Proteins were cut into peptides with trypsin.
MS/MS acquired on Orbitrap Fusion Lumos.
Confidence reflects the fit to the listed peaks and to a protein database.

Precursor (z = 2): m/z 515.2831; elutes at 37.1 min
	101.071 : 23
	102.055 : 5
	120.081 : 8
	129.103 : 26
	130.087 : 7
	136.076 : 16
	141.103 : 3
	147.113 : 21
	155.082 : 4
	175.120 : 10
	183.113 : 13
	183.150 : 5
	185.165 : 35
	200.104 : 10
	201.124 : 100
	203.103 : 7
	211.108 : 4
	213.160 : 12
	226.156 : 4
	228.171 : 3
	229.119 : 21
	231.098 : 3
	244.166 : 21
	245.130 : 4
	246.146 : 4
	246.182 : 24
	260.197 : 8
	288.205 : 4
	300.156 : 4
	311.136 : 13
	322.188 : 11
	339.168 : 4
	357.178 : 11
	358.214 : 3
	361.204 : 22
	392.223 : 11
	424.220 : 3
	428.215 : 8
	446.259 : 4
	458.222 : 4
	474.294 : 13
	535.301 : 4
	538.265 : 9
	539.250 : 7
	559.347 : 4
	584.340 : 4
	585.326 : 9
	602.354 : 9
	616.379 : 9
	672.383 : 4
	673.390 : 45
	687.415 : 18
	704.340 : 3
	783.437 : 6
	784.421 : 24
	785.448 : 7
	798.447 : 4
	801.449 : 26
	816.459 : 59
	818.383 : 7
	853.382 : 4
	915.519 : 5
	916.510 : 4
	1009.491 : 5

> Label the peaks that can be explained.
y1 +K at 147.113; y2 +V at 246.182; y4 +LD at 474.294; y5 +Q at 602.354; y6 +A at 673.390; y7 +Q at 801.449; b2 +DL at 229.119; b3 +Q at 357.178; b4 +A at 428.215; y1-18 at 129.103; y1-17 at 130.087; y2-18 at 228.171; y5-18 at 584.340; y5-17 at 585.326; y7-18 at 783.437; y7-17 at 784.421; y7-18(2+) at 392.223; b2-18 at 211.108; b3-18 at 339.168; b5-18 at 538.265; b5-17 at 539.250; a2 at 201.124; internal QA at 200.104; immonium Q at 101.071

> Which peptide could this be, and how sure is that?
{"DLQAQLDVK": "99%"}

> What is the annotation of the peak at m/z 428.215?
Ion b4 is the peak at m/z 428.215: the first 4 residues (DLQA), charge 1+.

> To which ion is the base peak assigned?
m/z: 201.124 | Ion: a2 | Description: the first 2 residues (DL), charge 1+, minus CO